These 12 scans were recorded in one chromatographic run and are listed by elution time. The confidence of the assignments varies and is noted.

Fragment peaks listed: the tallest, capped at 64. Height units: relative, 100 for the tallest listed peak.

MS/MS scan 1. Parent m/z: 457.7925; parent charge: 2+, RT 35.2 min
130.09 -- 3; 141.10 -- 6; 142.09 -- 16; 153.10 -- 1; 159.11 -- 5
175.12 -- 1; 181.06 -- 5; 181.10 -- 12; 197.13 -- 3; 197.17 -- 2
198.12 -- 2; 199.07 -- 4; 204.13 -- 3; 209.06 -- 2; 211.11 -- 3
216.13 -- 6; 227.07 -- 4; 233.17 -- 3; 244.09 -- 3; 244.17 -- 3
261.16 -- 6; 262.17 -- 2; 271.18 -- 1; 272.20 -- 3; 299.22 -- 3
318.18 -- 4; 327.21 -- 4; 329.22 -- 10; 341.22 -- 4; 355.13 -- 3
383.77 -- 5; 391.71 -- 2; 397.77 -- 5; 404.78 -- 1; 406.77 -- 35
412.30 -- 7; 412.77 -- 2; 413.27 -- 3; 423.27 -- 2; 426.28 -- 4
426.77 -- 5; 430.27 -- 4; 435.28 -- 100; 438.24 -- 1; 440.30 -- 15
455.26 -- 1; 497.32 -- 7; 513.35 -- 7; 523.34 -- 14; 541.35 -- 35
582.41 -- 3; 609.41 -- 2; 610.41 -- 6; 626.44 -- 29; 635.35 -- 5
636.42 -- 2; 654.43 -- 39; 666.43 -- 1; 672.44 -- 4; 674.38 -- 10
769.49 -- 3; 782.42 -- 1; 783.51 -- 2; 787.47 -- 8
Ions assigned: -
Rank 1: no confident match

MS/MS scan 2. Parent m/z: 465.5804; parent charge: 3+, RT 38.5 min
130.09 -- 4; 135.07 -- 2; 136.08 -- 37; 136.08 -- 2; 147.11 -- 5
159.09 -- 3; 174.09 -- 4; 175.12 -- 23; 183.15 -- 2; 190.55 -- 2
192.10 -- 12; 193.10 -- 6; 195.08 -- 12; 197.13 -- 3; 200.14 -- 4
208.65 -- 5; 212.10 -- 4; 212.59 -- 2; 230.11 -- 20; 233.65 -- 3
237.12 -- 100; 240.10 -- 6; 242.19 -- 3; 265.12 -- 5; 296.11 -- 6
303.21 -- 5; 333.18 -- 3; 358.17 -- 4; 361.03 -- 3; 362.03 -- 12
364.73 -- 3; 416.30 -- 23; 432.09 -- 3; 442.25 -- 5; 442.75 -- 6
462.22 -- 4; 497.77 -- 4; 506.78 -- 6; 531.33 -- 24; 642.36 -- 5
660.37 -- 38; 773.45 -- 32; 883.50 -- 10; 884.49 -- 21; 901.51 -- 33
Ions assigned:
| m/z | ion |
|---|---|
| 175.12 | y1+ |
| 303.21 | y2+ |
| 416.30 | y3+ |
| 208.65 | y3++ |
| 531.33 | y4+ |
| 660.37 | y5+ |
| 773.45 | y6+ |
| 901.51 | y7+ |
| 265.12 | b2+ |
| 200.14 | y3-NH3++ |
| 642.36 | y5-H2O+ |
| 883.50 | y7-H2O+ |
| 884.49 | y7-NH3+ |
| 442.25 | y7-H2O++ |
| 442.75 | y7-NH3++ |
| 506.78 | y8-NH3++ |
| 237.12 | a2+ |
| 212.10 | int TQ-H2O |
| 230.11 | int TQ |
| 242.19 | int LK |
| 358.17 | int TQQ |
| 136.08 | imm. Y |
Rank 1: TYTQQLEDLKR
P(correct): 99%
PTMs: none
Formula: C60H99N17O21
Taxon: Mus musculus

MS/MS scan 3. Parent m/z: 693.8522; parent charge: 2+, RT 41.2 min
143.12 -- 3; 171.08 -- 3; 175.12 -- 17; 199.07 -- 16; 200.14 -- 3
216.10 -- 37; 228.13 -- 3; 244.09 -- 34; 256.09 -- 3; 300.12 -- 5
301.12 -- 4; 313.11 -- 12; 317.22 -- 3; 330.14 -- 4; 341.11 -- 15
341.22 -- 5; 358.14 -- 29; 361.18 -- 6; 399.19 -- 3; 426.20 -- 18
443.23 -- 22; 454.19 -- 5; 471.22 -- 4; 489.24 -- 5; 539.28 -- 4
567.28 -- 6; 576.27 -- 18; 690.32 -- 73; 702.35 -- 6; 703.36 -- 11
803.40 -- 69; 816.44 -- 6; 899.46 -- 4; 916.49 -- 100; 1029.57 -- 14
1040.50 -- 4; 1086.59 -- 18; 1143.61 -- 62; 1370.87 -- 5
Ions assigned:
| m/z | ion |
|---|---|
| 175.12 | y1+ |
| 361.18 | y3+ |
| 489.24 | y4+ |
| 576.27 | y5+ |
| 690.32 | y6+ |
| 803.40 | y7+ |
| 916.49 | y8+ |
| 1029.57 | y9+ |
| 1086.59 | y10+ |
| 1143.61 | y11+ |
| 244.09 | b2+ |
| 301.12 | b3+ |
| 358.14 | b4+ |
| 471.22 | b5+ |
| 899.46 | y8-NH3+ |
| 216.10 | a2+ |
| 330.14 | a4+ |
| 443.23 | a5+ |
| 200.14 | int IN-CO |
| 228.13 | int IN |
| 341.22 | int LIN |
Rank 1: GE(cam)GGILINSQGER
P(correct): 35%
Not ruled out: (cam)-GEGGILINSQGER (confidence 25%)
The site of the modification is ambiguous.

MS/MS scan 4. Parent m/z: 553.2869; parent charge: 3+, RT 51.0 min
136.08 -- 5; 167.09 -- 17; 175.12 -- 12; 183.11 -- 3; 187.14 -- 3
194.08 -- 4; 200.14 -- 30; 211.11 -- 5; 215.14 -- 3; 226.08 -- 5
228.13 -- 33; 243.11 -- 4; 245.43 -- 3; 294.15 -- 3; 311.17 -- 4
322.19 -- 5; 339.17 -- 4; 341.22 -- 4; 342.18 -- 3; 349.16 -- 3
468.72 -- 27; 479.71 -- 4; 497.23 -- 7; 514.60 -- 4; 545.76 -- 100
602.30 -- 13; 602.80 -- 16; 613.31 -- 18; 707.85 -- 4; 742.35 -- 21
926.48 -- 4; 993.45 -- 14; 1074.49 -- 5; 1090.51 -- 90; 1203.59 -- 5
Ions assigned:
| m/z | ion |
|---|---|
| 175.12 | y1+ |
| 322.19 | y2+ |
| 613.31 | y4+ |
| 742.35 | y5+ |
| 468.72 | y6++ |
| 993.45 | y7+ |
| 497.23 | y7++ |
| 1090.51 | y8+ |
| 545.76 | y8++ |
| 1203.59 | y9+ |
| 602.30 | y9++ |
| 228.13 | b2+ |
| 342.18 | b3+ |
| 211.11 | b2-NH3+ |
| 200.14 | a2+ |
| 243.11 | int QN |
| 341.22 | int NLL |
| 349.16 | int PGH(cam) |
| 136.08 | imm. Y |
| 602.80 | y9++ isotope |
Rank 1: VQNLLPGH(cam)EYQFR
P(correct): 75%

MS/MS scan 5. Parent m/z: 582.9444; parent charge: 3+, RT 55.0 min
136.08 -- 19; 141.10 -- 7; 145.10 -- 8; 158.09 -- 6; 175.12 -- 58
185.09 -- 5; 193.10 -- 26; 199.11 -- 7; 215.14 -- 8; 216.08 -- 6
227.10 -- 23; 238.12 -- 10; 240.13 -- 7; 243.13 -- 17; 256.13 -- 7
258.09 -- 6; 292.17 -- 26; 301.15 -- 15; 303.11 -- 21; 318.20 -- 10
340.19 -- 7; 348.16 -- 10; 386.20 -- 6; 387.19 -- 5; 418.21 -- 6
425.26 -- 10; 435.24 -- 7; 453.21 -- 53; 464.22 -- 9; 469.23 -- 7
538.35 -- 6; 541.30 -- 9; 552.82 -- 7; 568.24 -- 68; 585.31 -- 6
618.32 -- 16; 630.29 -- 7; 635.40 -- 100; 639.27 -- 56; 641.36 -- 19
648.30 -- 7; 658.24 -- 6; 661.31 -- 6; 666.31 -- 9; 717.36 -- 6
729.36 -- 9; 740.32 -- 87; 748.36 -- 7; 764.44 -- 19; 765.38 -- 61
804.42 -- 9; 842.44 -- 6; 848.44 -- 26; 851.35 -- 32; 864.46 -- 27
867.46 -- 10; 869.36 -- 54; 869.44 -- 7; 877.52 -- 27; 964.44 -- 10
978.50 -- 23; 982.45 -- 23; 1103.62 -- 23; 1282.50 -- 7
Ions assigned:
| m/z | ion |
|---|---|
| 175.12 | y1+ |
| 453.21 | y3+ |
| 568.24 | y4+ |
| 639.27 | y5+ |
| 740.32 | y6+ |
| 869.36 | y7+ |
| 982.45 | y8+ |
| 301.15 | b2+ |
| 464.22 | b3+ |
| 666.31 | b5+ |
| 765.38 | b6+ |
| 158.09 | y1-NH3+ |
| 851.35 | y7-H2O+ |
| 964.44 | y8-H2O+ |
| 648.30 | b5-H2O+ |
| 215.14 | int LE-CO |
| 243.13 | int LE |
| 292.17 | int KY |
| 136.08 | imm. Y |
Rank 1: (cam)-DKYTTVLETADYDR
P(correct): 65%
Not ruled out: DK(cam)YTTVLETADYDR (confidence 5%)
The site of the modification is ambiguous.

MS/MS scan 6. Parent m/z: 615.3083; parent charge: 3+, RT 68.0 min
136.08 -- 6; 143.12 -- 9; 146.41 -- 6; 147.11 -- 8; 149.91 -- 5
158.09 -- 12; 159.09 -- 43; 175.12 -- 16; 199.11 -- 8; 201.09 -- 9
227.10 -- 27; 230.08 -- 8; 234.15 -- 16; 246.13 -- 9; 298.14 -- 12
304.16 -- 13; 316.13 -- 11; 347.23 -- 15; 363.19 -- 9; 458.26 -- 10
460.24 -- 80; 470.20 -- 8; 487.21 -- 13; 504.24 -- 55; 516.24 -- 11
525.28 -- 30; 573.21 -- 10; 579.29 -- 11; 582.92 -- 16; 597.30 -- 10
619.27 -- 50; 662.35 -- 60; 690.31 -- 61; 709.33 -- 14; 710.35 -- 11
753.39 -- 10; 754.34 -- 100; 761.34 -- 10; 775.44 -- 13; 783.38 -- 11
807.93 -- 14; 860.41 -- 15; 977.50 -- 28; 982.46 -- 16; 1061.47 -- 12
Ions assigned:
| m/z | ion |
|---|---|
| 147.11 | y1+ |
| 234.15 | y2+ |
| 347.23 | y3+ |
| 662.35 | y5+ |
| 775.44 | y6+ |
| 977.50 | y8+ |
| 807.93 | y14++ |
| 230.08 | b2+ |
| 754.34 | b7+ |
| 982.46 | b9+ |
| 458.26 | y4-H2O+ |
| 298.14 | int PAE |
| 516.24 | int SLWE |
| 159.09 | imm. W |
Rank 1: (cam)-GDARPAEIDSLWEISK
P(correct): 65%
Not ruled out: GD(cam)ARPAEIDSLWEISK (confidence 5%)
The site of the modification is ambiguous.

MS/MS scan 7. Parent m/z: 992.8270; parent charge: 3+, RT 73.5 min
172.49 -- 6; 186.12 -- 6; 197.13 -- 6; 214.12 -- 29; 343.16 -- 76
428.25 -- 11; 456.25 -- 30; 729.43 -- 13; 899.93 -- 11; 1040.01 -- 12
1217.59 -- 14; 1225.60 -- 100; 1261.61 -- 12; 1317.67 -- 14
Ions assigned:
| m/z | ion |
|---|---|
| 729.43 | y6+ |
| 1225.60 | y20++ |
| 1317.67 | y22++ |
| 214.12 | b2+ |
| 343.16 | b3+ |
| 456.25 | b4+ |
| 186.12 | a2+ |
| 428.25 | a4+ |
Rank 1: (cam)-VGEIAPGFAYSEYEKEYEKEQALIR
P(correct): 40%

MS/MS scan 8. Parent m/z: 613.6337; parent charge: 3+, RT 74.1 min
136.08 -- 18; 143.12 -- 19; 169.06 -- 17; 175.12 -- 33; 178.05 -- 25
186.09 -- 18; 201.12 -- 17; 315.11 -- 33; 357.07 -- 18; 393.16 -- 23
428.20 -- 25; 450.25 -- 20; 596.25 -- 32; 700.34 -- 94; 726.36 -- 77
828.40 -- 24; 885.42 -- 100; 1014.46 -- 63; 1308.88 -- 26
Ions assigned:
| m/z | ion |
|---|---|
| 175.12 | y1+ |
| 450.25 | y3+ |
| 700.34 | y5+ |
| 828.40 | y6+ |
| 885.42 | y7+ |
| 1014.46 | y8+ |
| 315.11 | b2+ |
| 428.20 | b3+ |
| 726.36 | b6+ |
| 596.25 | b5-NH3+ |
| 186.09 | int QG |
| 136.08 | imm. Y |
Rank 1: (cam)-C(cam)PIQGLVEGQSYQFR
P(correct): 70%

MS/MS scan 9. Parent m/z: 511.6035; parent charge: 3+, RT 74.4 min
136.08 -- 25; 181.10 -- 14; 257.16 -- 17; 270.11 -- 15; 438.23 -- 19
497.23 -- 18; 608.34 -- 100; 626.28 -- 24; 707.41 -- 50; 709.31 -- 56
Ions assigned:
| m/z | ion |
|---|---|
| 438.23 | y3+ |
| 608.34 | y5+ |
| 707.41 | y6+ |
| 270.11 | b2+ |
| 497.23 | b4+ |
| 626.28 | b5+ |
| 257.16 | y2-H2O+ |
| 709.31 | b6-H2O+ |
| 136.08 | imm. Y |
Rank 1: (cam)-DPLNETVVGLYQK
P(correct): 75%

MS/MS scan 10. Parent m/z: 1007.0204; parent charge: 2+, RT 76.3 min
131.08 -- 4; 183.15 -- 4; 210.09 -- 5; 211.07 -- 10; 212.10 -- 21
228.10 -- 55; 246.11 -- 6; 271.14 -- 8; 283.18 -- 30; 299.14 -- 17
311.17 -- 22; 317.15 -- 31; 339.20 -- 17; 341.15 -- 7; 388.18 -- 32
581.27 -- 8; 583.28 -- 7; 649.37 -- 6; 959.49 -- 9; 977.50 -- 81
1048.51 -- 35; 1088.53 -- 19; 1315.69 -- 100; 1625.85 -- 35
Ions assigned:
| m/z | ion |
|---|---|
| 977.50 | y8+ |
| 1315.69 | y11+ |
| 1625.85 | y15+ |
| 246.11 | b2+ |
| 317.15 | b3+ |
| 388.18 | b4+ |
| 959.49 | y8-H2O+ |
| 1088.53 | y9-NH3+ |
| 228.10 | b2-H2O+ |
| 299.14 | b3-H2O+ |
| 581.27 | b7-H2O+ |
| 131.08 | a1+ |
| 212.10 | int PGG |
| 311.17 | int PGGV |
| 339.20 | int PLQ |
| 341.15 | int PQD |
| 583.28 | int PQDLE |
Rank 1: (cam)-TSAAPGGVPLQPQDLEFTK
P(correct): 40%

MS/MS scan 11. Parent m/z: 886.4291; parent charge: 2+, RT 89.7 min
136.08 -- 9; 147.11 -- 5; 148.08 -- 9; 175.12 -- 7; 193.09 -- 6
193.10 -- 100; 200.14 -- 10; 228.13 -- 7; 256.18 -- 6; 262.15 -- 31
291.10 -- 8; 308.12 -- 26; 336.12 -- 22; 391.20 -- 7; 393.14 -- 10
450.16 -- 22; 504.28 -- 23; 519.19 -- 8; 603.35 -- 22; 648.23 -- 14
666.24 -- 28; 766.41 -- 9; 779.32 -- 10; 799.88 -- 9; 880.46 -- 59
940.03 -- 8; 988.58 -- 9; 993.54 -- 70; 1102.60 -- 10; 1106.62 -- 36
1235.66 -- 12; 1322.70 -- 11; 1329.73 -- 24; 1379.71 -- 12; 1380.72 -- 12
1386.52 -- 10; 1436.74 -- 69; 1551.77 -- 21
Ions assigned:
| m/z | ion |
|---|---|
| 175.12 | y1+ |
| 262.15 | y2+ |
| 391.20 | y3+ |
| 504.28 | y4+ |
| 603.35 | y5+ |
| 766.41 | y6+ |
| 880.46 | y7+ |
| 993.54 | y8+ |
| 1106.62 | y9+ |
| 1235.66 | y10+ |
| 1322.70 | y11+ |
| 1379.71 | y12+ |
| 1436.74 | y13+ |
| 1551.77 | y14+ |
| 336.12 | b2+ |
| 393.14 | b3+ |
| 450.16 | b4+ |
| 666.24 | b6+ |
| 779.32 | b7+ |
| 519.19 | b5-H2O+ |
| 648.23 | b6-H2O+ |
| 193.10 | a1+ |
| 308.12 | a2+ |
| 200.14 | int IN-CO |
| 228.13 | int IN |
| 136.08 | imm. Y |
| 1380.72 | y12+ isotope |
Rank 1: (cam)-YDGGSEIINYVLESR
P(correct): 90%
PTMs: carbamidomethylation on the N-terminus
Formula: C77H118N20O28
Taxon: Mus musculus

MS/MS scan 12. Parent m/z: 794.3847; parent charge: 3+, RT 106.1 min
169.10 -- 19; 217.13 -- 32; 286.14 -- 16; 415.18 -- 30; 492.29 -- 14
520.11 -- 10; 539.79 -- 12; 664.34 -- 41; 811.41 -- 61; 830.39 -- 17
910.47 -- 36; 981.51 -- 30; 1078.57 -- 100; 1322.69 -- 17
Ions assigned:
| m/z | ion |
|---|---|
| 492.29 | y4+ |
| 664.34 | y6+ |
| 811.41 | y7+ |
| 910.47 | y8+ |
| 981.51 | y9+ |
| 1078.57 | y10+ |
| 539.79 | y10++ |
| 1322.69 | y12+ |
| 286.14 | b2+ |
| 415.18 | b3+ |
| 830.39 | b7+ |
| 169.10 | int PA |
Rank 1: (cam)-VEESTQVGGDPFPAVFGDFLGR
P(correct): 40%

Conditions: The sample originates from Mus musculus. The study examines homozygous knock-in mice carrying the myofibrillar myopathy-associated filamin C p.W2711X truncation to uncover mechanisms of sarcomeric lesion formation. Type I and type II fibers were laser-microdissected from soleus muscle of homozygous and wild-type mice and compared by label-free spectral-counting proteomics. Sample conditions: material: soleus muscle fiber sarcoplasm, laser-microdissected; extract: tryptic digest. Cleavage enzyme: trypsin. Instrument for these spectra: Q Exactive.